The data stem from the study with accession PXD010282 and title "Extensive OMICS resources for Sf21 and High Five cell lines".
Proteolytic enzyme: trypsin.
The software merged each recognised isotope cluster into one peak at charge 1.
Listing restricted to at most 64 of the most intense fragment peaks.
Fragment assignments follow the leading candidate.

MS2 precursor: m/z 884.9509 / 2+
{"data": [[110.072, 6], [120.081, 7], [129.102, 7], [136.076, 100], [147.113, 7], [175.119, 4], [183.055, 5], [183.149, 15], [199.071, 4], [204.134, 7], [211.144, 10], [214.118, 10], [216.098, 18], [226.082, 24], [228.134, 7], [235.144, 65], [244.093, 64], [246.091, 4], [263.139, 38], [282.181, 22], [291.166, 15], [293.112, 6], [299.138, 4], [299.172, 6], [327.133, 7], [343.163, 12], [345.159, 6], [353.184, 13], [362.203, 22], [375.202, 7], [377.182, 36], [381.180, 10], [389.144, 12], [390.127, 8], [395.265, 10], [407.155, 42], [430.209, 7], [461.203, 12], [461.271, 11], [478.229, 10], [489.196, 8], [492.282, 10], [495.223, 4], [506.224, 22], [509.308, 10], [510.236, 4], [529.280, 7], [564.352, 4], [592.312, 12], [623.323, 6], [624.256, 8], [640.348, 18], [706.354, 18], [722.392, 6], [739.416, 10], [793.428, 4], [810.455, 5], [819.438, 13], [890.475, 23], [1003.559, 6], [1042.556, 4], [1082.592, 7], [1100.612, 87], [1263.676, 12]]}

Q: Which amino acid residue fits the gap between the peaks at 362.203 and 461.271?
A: Observed difference: 99.068. Matching residue: valine (V). Residue mass: 99.068.

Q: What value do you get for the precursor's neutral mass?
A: 1767.887 Da, calculated as (m/z − 1.00728) × 2.

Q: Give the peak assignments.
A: 147.113 (y1); 204.134 (y2); 291.166 (y3); 362.203 (y4); 461.271 (y5); 592.312 (y6); 706.354 (y7); 819.438 (y8); 890.475 (y9); 1003.559 (y10); 1100.612 (y11); 1263.676 (y12); 263.139 (b2); 377.182 (b3); 506.224 (b4); 129.102 (y1-18); 1082.592 (y11-18); 489.196 (b4-17); 235.144 (a2); 478.229 (a4); 183.149 (int PI-28); 211.144 (int PI); 214.118 (int VN); 216.098 (int ASG); 226.082 (int NE-18); 228.134 (int LN); 244.093 (int NE); 246.091 (int NM); 282.181 (int PIA); 293.112 (int EY); 299.172 (int ALN); 343.163 (int VNE); 345.159 (int NMV); 389.144 (int NEY-18); 395.265 (int PIAL); 407.155 (int NEY); 430.209 (int ALNM); 509.308 (int PIALN); 640.348 (int PIALNM); 136.076 (imm. Y)

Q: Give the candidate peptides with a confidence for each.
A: {"YVNEYPIALNMVASGK": "secure"}

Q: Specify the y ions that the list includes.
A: y1, y2, y3, y4, y5, y6, y7, y8, y9, y10, y11 and y12.

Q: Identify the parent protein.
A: Sorbitol dehydrogenase (LOC118274164, A0A9R0EPK3, Spodoptera frugiperda), residues 297 to 312; the same sequence is also encoded elsewhere (other genes: 1).